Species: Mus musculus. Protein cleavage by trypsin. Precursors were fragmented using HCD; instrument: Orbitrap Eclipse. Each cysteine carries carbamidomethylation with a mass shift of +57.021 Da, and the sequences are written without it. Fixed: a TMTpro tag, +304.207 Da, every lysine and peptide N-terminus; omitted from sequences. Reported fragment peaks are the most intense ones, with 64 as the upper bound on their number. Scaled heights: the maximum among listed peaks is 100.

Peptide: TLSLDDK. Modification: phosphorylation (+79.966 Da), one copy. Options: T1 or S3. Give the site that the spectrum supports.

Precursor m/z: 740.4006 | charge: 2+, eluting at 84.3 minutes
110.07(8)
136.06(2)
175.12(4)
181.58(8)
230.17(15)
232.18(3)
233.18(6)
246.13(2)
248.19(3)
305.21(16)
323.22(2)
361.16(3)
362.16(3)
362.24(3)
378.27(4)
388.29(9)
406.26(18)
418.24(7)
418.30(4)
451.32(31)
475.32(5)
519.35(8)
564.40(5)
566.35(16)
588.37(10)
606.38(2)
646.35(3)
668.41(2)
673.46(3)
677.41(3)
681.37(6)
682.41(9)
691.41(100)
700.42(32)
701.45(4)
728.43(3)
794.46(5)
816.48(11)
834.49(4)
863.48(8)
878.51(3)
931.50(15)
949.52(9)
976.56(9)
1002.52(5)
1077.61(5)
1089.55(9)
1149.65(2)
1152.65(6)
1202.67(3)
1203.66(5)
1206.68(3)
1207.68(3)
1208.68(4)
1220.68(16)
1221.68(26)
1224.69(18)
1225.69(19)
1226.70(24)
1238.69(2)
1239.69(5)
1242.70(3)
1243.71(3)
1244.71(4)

Position of the modification: S3. Written out: TLS(ph)LDDK. A fit to b1 at 406.26 and b2 at 519.35 is obtained with S3 and not with T1.

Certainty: 0.99
Fragment matches:
| m/z | ion |
|---|---|
| 305.21 | whole tag |
| 378.27 | a1 |
| 406.26 | b1 |
| 451.32 | y1 |
| 519.35 | b2 |
| 566.35 | y2 |
| 588.37 | b3-H3PO4 |
| 681.37 | y3 |
| 691.41 | parent-H3PO4^2+ |
| 701.45 | b4-H3PO4 |
| 794.46 | y4 |
| 816.48 | b5-H3PO4 |
| 863.48 | y5-H3PO4 |
| 931.50 | b6-H3PO4 |
| 976.56 | y6-H3PO4 |